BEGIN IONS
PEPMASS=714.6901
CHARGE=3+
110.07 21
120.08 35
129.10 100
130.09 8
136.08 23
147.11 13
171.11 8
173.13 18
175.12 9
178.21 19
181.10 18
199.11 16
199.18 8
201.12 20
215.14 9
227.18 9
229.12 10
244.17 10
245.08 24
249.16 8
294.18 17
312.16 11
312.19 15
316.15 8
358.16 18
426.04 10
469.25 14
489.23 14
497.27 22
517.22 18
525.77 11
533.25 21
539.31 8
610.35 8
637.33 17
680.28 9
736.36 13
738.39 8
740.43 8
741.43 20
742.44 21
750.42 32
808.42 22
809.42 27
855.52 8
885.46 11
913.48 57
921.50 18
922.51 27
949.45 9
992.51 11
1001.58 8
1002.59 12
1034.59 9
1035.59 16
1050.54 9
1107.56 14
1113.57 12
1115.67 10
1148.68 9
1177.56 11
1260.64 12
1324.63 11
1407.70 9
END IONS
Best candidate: unknown

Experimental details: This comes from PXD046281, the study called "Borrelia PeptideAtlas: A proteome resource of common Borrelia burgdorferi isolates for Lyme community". Sample from Borreliella burgdorferi. Sample details: run type: fraction series; strain: B31-5A4; extract: total proteome, high pH reversed-phase fractionation; fraction: fraction 10.